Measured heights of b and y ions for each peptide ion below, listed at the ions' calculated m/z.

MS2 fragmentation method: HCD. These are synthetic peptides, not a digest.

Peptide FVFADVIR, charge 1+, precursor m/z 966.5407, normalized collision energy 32
pico 175.119 intens. 60.99 (y_1)
pico 247.144 intens. 38.99 (b_2)
pico 288.203 intens. 11.00 (y_2)
pico 387.271 intens. 100.00 (y_3)
pico 394.213 intens. 21.00 (b_3)
pico 465.250 intens. 8.00 (b_4)
pico 502.298 intens. 8.00 (y_4)
pico 573.336 intens. 5.00 (y_5)
pico 580.277 intens. 49.00 (b_5)
pico 679.345 intens. 20.00 (b_6)
pico 720.404 intens. 5.00 (y_6)
pico 792.429 intens. 3.00 (b_7)
pico 819.472 intens. 2.00 (y_7)

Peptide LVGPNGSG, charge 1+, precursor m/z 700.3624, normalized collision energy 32
pico 213.160 intens. 3.00 (b_2)
pico 270.181 intens. 4.00 (b_3)
pico 334.136 intens. 4.00 (y_4)
pico 367.234 intens. 1.00 (b_4)
pico 431.188 intens. 46.00 (y_5)
pico 481.277 intens. 3.00 (b_5)
pico 488.210 intens. 100.00 (y_6)
pico 538.298 intens. 3.00 (b_6)
pico 587.278 intens. 10.00 (y_7)
pico 625.330 intens. 3.00 (b_7)

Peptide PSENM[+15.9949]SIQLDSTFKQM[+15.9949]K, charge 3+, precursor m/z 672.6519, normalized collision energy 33
pico 147.113 intens. 58.45 (y_1)
pico 185.092 intens. 54.54 (b_2)
pico 275.655 intens. 6.49 (y_4^2+)
pico 294.148 intens. 31.18 (y_2)
pico 314.135 intens. 15.59 (b_3)
pico 349.189 intens. 9.09 (y_5^2+)
pico 399.713 intens. 12.99 (y_6^2+)
pico 422.207 intens. 38.96 (y_3)
pico 428.178 intens. 54.54 (b_4)
pico 443.229 intens. 38.96 (y_7^2+)
pico 500.742 intens. 23.38 (y_8^2+)
pico 550.302 intens. 61.04 (y_4)
pico 575.213 intens. 68.85 (b_5)
pico 621.313 intens. 15.59 (y_10^2+)
pico 662.245 intens. 100.00 (b_6)
pico 697.370 intens. 49.34 (y_5)
pico 794.889 intens. 7.79 (y_13^2+)
pico 798.418 intens. 40.26 (y_6)
pico 851.911 intens. 6.49 (y_14^2+)
pico 885.450 intens. 77.93 (y_7)
pico 903.388 intens. 57.13 (b_8)
pico 916.432 intens. 6.49 (y_15^2+)
pico 959.948 intens. 15.59 (y_16^2+)
pico 1000.477 intens. 84.42 (y_8)
pico 1016.472 intens. 7.79 (b_9)
pico 1113.561 intens. 67.53 (y_9)
pico 1131.499 intens. 10.39 (b_10)
pico 1241.620 intens. 22.08 (y_10)

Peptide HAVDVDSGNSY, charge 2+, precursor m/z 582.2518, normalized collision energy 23
pico 182.081 intens. 41.99 (y_1)
pico 209.103 intens. 7.00 (b_2)
pico 269.113 intens. 71.00 (y_2)
pico 308.172 intens. 6.00 (b_3)
pico 362.667 intens. 2.00 (b_7^2+)
pico 383.156 intens. 4.00 (y_3)
pico 391.177 intens. 3.00 (b_8^2+)
pico 423.199 intens. 5.00 (b_4)
pico 440.178 intens. 2.00 (y_4)
pico 448.199 intens. 10.00 (b_9^2+)
pico 491.715 intens. 100.00 (b_10^2+)
pico 522.267 intens. 24.00 (b_5)
pico 527.210 intens. 7.00 (y_5)
pico 637.294 intens. 36.01 (b_6)
pico 642.237 intens. 3.00 (y_6)
pico 724.326 intens. 21.00 (b_7)
pico 781.348 intens. 26.00 (b_8)
pico 895.390 intens. 72.02 (b_9)
pico 982.422 intens. 36.01 (b_10)

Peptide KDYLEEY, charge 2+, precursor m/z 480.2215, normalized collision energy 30
pico 182.081 intens. 100.00 (y_1)
pico 244.129 intens. 14.00 (b_2)
pico 311.124 intens. 5.00 (y_2)
pico 325.163 intens. 1.00 (b_5^2+)
pico 407.193 intens. 11.00 (b_3)
pico 520.277 intens. 23.00 (b_4)
pico 649.319 intens. 36.01 (b_5)
pico 778.362 intens. 41.99 (b_6)

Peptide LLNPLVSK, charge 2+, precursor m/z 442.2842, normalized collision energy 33
pico 147.113 intens. 18.99 (y_1)
pico 227.175 intens. 47.00 (b_2)
pico 234.145 intens. 26.00 (y_2)
pico 272.179 intens. 8.00 (y_5^2+)
pico 329.200 intens. 3.00 (y_6^2+)
pico 333.213 intens. 35.01 (y_3)
pico 341.218 intens. 7.00 (b_3)
pico 438.271 intens. 7.00 (b_4)
pico 446.297 intens. 15.00 (y_4)
pico 543.350 intens. 93.02 (y_5)
pico 657.393 intens. 100.00 (y_6)
pico 770.477 intens. 32.01 (y_7)

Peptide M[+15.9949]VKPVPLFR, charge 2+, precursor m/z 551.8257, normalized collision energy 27
pico 175.119 intens. 5.00 (y_1)
pico 247.111 intens. 21.00 (b_2)
pico 364.726 intens. 3.00 (y_6^2+)
pico 375.206 intens. 6.00 (b_3)
pico 428.774 intens. 24.00 (y_7^2+)
pico 532.324 intens. 11.00 (y_4)
pico 571.327 intens. 4.00 (b_5)
pico 631.393 intens. 2.00 (y_5)
pico 728.445 intens. 100.00 (y_6)
pico 781.464 intens. 1.00 (b_7)
pico 856.540 intens. 15.00 (y_7)
pico 928.532 intens. 1.00 (b_8)

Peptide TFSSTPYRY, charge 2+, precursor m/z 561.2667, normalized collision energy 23
pico 182.081 intens. 2.00 (y_1)
pico 249.123 intens. 40.99 (b_2)
pico 336.155 intens. 9.00 (b_3)
pico 423.187 intens. 1.00 (b_4)
pico 437.209 intens. 1.00 (y_7^2+)
pico 470.730 intens. 2.00 (b_8^2+)
pico 510.743 intens. 2.00 (y_8^2+)
pico 524.235 intens. 3.00 (b_5)
pico 598.298 intens. 36.01 (y_4)
pico 699.346 intens. 11.00 (y_5)
pico 786.378 intens. 18.01 (y_6)
pico 873.410 intens. 100.00 (y_7)
pico 1020.479 intens. 1.00 (y_8)

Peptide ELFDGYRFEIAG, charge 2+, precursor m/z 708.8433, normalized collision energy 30
pico 147.076 intens. 75.00 (y_2)
pico 243.134 intens. 91.02 (b_2)
pico 260.160 intens. 14.00 (y_3)
pico 390.202 intens. 8.00 (b_3)
pico 441.211 intens. 10.00 (b_7^2+)
pico 505.229 intens. 5.00 (b_4)
pico 514.745 intens. 8.00 (b_8^2+)
pico 579.267 intens. 14.00 (b_9^2+)
pico 635.809 intens. 4.00 (b_10^2+)
pico 692.373 intens. 21.00 (y_6)
pico 855.436 intens. 12.00 (y_7)
pico 881.415 intens. 18.01 (b_7)
pico 912.457 intens. 81.98 (y_8)
pico 1027.484 intens. 83.98 (y_9)
pico 1028.484 intens. 66.99 (b_8)
pico 1157.526 intens. 99.02 (b_9)
pico 1174.553 intens. 100.00 (y_10)
pico 1270.610 intens. 30.00 (b_10)